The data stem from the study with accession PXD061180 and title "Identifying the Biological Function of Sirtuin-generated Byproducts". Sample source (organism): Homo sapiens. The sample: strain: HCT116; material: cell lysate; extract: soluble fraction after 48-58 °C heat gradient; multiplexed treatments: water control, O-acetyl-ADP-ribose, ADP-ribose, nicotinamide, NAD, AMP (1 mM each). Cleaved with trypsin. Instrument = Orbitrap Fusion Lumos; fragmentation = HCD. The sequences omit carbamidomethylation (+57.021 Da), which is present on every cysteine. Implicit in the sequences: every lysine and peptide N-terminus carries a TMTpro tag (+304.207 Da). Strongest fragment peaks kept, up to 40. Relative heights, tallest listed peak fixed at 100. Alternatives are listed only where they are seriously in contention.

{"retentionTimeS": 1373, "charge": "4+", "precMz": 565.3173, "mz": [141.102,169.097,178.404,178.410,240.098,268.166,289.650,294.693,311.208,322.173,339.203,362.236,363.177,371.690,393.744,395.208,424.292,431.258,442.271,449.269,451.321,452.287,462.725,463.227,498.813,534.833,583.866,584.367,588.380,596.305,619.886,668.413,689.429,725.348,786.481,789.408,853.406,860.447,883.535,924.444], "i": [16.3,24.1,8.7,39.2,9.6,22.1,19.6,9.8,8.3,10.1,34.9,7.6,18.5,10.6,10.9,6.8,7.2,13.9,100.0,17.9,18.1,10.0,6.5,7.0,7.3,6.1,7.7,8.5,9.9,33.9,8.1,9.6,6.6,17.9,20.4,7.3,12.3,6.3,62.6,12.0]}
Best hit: GSM[Oxidation]EQAPAVALPPTHK - confident
Mods: oxidation on M3 | Calculated mass: 2257.2386 Da | Matched intensity: 74% | Protein: RelA-associated inhibitor (PPP1R13L, Q8WUF5) | Observed mass: 2257.240 Da
Assigned peaks: internal AP-CO 141.102; internal AP 169.097; internal PAV 268.166; y2++ 294.693; internal APAV 339.203; b1 362.236; y4++ 393.744; b2-H2O 431.258; y5++ 442.271; b2 449.269; y1 451.321; internal PAVAL 452.287; y6++ 498.813; y8++ 583.866; y8++ isotope 584.367; y2 588.380; b3 596.305; y3 689.429; b4 725.348; y4 786.481; b5-CH4SO 789.408; b5 853.406; b6-CH4SO 860.447; y5 883.535; b6 924.444